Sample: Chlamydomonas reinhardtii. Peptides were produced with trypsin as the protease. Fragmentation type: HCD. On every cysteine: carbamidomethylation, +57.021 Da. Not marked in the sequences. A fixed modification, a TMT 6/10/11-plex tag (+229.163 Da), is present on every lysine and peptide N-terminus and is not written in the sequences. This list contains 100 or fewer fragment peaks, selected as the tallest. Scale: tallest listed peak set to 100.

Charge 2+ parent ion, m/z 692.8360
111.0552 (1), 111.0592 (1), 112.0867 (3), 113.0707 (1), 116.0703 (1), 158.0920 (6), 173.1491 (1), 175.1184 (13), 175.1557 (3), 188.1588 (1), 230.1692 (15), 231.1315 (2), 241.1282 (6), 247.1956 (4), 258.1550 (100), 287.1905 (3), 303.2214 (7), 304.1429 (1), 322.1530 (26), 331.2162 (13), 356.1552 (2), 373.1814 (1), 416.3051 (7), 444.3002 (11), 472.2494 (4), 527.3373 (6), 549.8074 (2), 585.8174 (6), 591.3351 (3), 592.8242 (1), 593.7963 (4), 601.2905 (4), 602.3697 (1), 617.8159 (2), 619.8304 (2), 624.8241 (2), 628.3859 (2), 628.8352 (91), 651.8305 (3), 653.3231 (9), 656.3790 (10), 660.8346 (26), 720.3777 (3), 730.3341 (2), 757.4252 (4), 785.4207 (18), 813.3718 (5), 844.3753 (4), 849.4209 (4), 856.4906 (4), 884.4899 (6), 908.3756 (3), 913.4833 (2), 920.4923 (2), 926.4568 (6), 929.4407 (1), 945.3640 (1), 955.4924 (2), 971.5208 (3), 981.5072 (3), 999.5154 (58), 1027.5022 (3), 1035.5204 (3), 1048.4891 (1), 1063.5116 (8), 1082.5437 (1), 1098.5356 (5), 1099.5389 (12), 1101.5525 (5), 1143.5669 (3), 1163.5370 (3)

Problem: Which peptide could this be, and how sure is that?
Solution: TLM(+15.99)EEVDM(+15.99)R
Confidence: near certain, 99%

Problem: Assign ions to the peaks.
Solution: 112.09 imm(R-NH3), 158.09 y1-NH3, 175.12 y1, 230.17 tag ion, 258.16 y2-CH4SO, 303.22 a1, 304.14 y2-H2O, 322.15 y2, 331.22 b1, 373.18 y3-CH4SO, 416.31 a2, 444.30 b2, 472.25 y4-CH4SO, 527.34 b3-CH4SO, 591.34 b3, 601.29 y5-CH4SO, 656.38 b4-CH4SO, 660.83 parent-CH4SO++, 720.38 b4, 730.33 y6-CH4SO, 785.42 b5-CH4SO, 849.42 b5, 884.49 b6-CH4SO, 999.52 b7-CH4SO, 1035.52 a7, 1063.51 b7

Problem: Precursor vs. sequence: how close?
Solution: That is an error of -0.2 ppm, since the calculated m/z is 692.8361.

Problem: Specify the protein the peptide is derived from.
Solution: Cilia- and flagella-associated protein 263 (CHLRE_17g717150v5, A0A2K3CQ22), residues 137 to 145.

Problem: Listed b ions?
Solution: b1, b2, b3, b4, b5 and b7.